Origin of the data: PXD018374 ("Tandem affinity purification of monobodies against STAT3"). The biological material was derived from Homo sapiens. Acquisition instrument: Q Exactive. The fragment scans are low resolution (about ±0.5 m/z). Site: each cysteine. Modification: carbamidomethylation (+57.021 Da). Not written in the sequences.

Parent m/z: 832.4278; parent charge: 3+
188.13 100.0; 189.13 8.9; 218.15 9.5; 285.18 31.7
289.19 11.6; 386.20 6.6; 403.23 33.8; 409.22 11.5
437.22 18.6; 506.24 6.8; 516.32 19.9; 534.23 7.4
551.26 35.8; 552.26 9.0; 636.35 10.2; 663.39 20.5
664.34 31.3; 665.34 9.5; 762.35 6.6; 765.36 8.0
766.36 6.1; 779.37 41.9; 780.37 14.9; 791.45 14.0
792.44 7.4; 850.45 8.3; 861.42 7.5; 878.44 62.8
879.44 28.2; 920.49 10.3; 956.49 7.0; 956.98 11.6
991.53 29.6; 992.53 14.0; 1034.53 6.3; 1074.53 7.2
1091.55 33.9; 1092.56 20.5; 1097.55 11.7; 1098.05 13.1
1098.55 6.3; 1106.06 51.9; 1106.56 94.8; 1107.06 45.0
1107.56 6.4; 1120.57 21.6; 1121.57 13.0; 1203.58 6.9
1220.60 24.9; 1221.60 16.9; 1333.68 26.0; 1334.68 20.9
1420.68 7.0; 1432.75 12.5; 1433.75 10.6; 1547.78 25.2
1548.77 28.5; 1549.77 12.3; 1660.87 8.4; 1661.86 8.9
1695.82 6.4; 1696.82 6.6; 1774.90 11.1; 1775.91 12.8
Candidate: no confident match
Observed mass: 2494.262 Da